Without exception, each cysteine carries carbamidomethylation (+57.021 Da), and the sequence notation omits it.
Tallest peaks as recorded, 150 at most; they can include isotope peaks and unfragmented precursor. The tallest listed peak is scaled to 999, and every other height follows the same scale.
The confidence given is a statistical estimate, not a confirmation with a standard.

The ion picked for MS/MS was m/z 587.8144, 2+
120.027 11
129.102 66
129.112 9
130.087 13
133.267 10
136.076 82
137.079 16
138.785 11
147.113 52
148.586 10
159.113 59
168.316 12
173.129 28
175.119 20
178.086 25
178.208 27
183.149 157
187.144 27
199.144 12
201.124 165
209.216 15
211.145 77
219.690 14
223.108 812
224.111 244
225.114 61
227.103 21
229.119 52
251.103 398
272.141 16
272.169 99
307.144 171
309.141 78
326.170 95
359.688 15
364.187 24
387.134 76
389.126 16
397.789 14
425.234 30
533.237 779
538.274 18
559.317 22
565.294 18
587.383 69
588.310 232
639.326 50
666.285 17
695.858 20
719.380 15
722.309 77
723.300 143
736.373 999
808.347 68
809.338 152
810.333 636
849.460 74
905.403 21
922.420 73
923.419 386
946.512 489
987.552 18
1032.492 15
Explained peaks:
  175.119 y1
  272.169 y2
  538.274 y4
  639.326 y5
  736.373 y6
  849.460 y7
  425.234 y7++
  946.512 y8
  229.119 b2
  326.170 b3
  359.688 y6-H2O++
  201.124 a2
Proposed sequence: DLPLPTHEPR
Assignment confidence: 0.99
Molecular formula: C52H83N15O16 | Intensity explained: 28% | From protein: Serine/threonine-protein kinase TOR (LOC113507625, A0A7E5X1F0) | Position in protein: 1644-1653 | Measured neutral mass: 1173.614 Da

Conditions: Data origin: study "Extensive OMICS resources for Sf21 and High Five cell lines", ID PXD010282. Species listed for the study: Spodoptera frugiperda and Trichoplusia ni. The sample: strain: High Five; material: cells; extract: tryptic peptides, high pH reversed-phase prefractionated; method: MaxQuant Andromeda peak list, HCD FTMS. Proteins were subjected to digestion with trypsin. Fragments with a clear isotope pattern were recalculated as singly charged ions.